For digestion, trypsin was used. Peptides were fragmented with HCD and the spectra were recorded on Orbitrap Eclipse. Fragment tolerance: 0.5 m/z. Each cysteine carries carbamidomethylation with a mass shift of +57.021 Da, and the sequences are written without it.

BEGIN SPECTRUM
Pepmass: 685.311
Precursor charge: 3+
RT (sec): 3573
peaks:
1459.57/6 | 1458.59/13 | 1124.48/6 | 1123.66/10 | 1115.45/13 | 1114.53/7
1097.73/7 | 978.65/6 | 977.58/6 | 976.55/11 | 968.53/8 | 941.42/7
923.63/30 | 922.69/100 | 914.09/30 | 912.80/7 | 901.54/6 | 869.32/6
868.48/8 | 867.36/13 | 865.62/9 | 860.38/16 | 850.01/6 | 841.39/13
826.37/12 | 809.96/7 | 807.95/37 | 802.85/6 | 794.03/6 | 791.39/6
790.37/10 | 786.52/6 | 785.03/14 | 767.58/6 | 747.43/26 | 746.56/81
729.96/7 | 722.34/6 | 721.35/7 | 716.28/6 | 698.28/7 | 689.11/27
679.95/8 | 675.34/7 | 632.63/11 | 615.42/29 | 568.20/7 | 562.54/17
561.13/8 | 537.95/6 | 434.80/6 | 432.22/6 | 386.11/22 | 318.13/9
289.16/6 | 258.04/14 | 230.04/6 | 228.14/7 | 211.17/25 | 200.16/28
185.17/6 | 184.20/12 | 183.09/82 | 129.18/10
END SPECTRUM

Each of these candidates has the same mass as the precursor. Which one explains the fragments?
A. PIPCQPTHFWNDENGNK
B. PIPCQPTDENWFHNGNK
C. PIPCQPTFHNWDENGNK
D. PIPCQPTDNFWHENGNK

Answer: A
Series b and y, matched ions: 16 for A, 10 for B, 13 for C and 12 for D.

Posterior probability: 99%
Peak annotations:
- y(1)-H2O+, 129.18
- a(2)+, 183.09
- b(2)+, 211.17
- y(3)+, 318.13
- y(4)+, 432.22
- y(5)+, 561.13
- y(9)++, 562.54
- y(15)+++, 615.42
- b(10)++, 632.63
- b(6)-H2O+, 675.34
- y(12)++, 729.96
- y(13)-H2O++, 785.03
- y(7)+, 790.37
- y(7)+ isotope, 791.39
- y(13)++, 794.03
- b(13)-H2O++, 802.85
- y(15)++, 922.69
- y(8)+, 976.55
- y(8)+ isotope, 977.58
- y(9)+, 1123.66
- y(9)+ isotope, 1124.48
- y(12)+, 1458.59
- y(12)+ isotope, 1459.57